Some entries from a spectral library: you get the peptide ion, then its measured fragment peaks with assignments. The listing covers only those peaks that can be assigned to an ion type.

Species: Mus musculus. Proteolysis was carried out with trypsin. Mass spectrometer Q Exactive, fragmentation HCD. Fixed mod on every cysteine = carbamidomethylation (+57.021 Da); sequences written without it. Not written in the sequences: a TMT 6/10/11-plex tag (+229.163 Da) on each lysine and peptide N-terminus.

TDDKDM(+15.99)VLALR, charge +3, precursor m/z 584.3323
112.09 10 (Imm-R-NH3)
158.09 22 (y1-NH3)
175.12 100 (y1)
230.17 87 (whole tag)
271.18 11 (y2-NH3)
288.20 10 (y2)
331.22 9 (b1)
446.25 25 (b2)
459.77 8 (b4^2)
517.28 63 (b5^2)
561.27 38 (b3)
563.00 89 (p-CH4SO^3)
571.39 6 (y5)
590.80 8 (b6^2)
654.43 38 (y6-CH4SO)
ID confidence: 0.99

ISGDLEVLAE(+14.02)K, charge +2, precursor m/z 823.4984
102.06 4 (Imm-E)
230.17 100 (whole tag)
315.26 11 (a1)
343.25 14 (b1)
376.28 36 (y1)
430.29 5 (b2)
487.31 4 (b3)
519.33 10 (y2)
590.37 13 (y3)
602.33 24 (b4)
703.46 10 (y4)
715.42 4 (b5)
802.52 5 (y5)
844.46 18 (b6)
943.53 11 (b7)
1044.65 4 (y7)
1056.61 7 (b8)
1127.65 2 (b9)
1303.72 5 (y10)
ID confidence: 0.90

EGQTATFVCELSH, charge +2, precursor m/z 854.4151
110.07 92 (Imm-H)
120.08 37 (Imm-F)
133.04 6 (Imm-C(cam))
156.08 100 (y1)
225.10 33 (y2-H2O)
230.17 29 (whole tag)
243.11 38 (y2)
262.09 3 (internal-CE-CO)
290.08 11 (internal-CE)
331.22 6 (a1)
356.19 4 (y3)
359.21 9 (b1)
403.17 3 (internal-CEL)
416.23 5 (b2)
467.23 3 (y4-H2O)
516.30 5 (a3)
544.29 17 (b3)
617.35 6 (a4)
627.33 3 (b4-H2O)
645.34 16 (b4)
688.38 6 (a5)
716.38 20 (b5)
789.43 4 (a6)
799.41 21 (b6-H2O)
817.43 30 (b6)
936.50 7 (a7)
946.48 12 (b7-H2O)
964.49 25 (b7)
1063.56 13 (b8)
1223.59 3 (b9)
1352.63 6 (b10)
ID confidence: 0.99